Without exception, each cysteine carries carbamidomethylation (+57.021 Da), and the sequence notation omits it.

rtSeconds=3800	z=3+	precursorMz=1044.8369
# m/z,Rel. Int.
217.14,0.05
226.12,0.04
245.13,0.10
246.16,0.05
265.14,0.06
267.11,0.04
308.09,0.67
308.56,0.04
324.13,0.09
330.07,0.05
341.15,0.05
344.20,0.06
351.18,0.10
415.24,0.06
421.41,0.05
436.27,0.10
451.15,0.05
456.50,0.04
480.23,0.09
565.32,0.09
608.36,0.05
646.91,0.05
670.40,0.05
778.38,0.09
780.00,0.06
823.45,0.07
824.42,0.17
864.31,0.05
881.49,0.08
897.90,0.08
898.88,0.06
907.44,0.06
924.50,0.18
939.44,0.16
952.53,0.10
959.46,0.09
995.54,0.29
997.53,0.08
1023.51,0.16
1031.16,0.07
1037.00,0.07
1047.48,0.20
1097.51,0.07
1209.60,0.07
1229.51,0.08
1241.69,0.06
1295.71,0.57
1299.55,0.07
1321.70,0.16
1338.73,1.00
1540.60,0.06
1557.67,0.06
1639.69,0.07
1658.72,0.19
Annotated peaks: [(608.36, "y4"), (823.45, "y6 +SQ"), (924.50, "y7 +T"), (995.54, "y8 +A"), (1241.69, "y10 +FV"), (1338.73, "y11 +P"), (1097.51, "y18++"), (436.27, "b4"), (565.32, "b5 +E"), (824.42, "b7 +CV"), (939.44, "b8 +D"), (1299.55, "b11 +CEA"), (897.90, "b15++"), (1321.70, "y11-NH3"), (1639.69, "b14-H2O"), (324.13, "internal GHE"), (344.20, "internal PFV"), (415.24, "internal PFVA")]
Best match: IKGHECVDCEAQETHPFVATSQVK(carb)YR
Match confidence: toss-up, 40%
Other candidates: another sequence or form, toss-up, 60%
Precursor neutral mass: 3131.489 Da

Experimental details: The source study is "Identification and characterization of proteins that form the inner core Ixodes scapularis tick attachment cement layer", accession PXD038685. The study covers Ixodes scapularis and Oryctolagus cuniculus. Conditions of this sample: extract: urea protein extract, trypsin digest. Digested with trypsin. The peptides were measured on Q Exactive HF.